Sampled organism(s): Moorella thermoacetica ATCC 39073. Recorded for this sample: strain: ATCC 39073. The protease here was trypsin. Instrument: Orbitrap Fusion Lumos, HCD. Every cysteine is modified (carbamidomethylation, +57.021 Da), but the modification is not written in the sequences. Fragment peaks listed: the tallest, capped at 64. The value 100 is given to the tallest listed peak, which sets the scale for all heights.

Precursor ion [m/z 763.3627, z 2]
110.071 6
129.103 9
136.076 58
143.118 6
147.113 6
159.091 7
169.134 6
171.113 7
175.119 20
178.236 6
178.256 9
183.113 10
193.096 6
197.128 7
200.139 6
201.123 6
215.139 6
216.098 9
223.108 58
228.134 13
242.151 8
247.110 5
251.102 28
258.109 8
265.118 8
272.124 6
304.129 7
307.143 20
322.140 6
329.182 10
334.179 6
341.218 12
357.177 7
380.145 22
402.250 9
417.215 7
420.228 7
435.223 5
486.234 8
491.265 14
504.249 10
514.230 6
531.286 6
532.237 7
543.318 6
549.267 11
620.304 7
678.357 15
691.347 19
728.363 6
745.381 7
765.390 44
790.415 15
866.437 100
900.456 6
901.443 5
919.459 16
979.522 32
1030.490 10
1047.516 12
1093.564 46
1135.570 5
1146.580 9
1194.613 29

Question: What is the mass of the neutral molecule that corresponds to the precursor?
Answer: The m/z less the proton mass (1.00728), all multiplied by 2, is 1524.711 Da.

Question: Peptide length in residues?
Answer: Number of residues: 13.

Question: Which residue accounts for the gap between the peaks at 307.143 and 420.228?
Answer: The interval measures 113.085 and matches leucine or isoleucine (L/I), residue mass 113.084.

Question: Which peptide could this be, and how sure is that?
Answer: SYEVQEVAEALCK - firm, 99%

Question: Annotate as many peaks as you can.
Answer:
* 129.103 = y_1-H2O
* 136.076 = imm Y
* 147.113 = y_1
* 223.108 = a_2
* 251.102 = b_2
* 272.124 = int AEA
* 307.143 = y_2
* 357.177 = int EVQ
* 380.145 = b_3
* 420.228 = y_3
* 491.265 = y_4
* 620.304 = y_5
* 691.347 = y_6
* 790.415 = y_7
* 901.443 = y_8-H2O
* 919.459 = y_8
* 1030.490 = y_9-NH3
* 1047.516 = y_9
* 1146.580 = y_10

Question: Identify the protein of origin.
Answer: BREX system P-loop protein BrxC (Moth_2242, Q2RGB0), residues 279 to 291; it is shared, with other genes numbering 1.

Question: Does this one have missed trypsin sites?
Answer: No missed cleavages.

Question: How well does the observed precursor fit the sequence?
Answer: m/z calculated: 763.3638. Resulting error: -1.4 ppm.

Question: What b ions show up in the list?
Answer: b2 and b3.